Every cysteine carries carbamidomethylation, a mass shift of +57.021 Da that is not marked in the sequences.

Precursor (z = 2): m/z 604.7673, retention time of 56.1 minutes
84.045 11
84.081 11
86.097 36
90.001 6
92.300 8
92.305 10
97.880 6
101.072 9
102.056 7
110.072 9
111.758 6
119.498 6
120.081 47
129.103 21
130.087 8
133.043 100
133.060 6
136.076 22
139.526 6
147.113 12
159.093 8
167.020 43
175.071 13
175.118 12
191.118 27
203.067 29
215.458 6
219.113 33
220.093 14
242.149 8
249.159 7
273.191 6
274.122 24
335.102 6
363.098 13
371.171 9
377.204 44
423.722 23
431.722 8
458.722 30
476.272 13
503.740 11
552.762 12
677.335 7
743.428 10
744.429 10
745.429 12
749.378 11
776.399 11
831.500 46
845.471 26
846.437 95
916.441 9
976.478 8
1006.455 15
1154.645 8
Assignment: SDCPSWVTEK - 99%
Mods: only the fixed ones; Error: +1.7 ppm; Backbone bonds with an ion: 6 of 9; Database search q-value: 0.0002; Source protein: MKIAA3013 protein (Scaf11, Q6ZPE9); Position in protein: 1070-1079; Taxon: Mus musculus; Observed mass: 1207.520 Da; Order taken from the database: S1-D2, S5-W6, T8-E9
Peak assignments: imm(E-H2O) = 84.045; imm(K-NH3) = 84.081; imm(E) = 102.056; y1-H2O = 129.103; y1-NH3 = 130.087; imm(C(cam)) = 133.043; y1 = 147.113; imm(W) = 159.093; a2 = 175.071; b2 = 203.067; a3 = 335.102; b3 = 363.098; internal-PSW = 371.171; y3 = 377.204; y7++ = 423.722; y4 = 476.272; y8++ = 503.740; y6 = 749.378; y7 = 846.437

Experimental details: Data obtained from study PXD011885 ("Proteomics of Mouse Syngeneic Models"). Sample source (organism): Mus musculus. Ten commonly used mouse syngeneic tumor models were characterised by proteomics, alongside genomics and transcriptomics, to compare them with human tumors for immuno-oncology model selection. Cells grown in vitro and tumors grown in immunocompetent strain-matched mice were split into membrane-enriched and soluble fractions. These runs are membrane fractions, one per model. Conditions of this sample: strain: EMT6; tumor type: breast cancer; extract: membrane-enriched fraction. enzyme=trypsin. Setup: Q Exactive, HCD.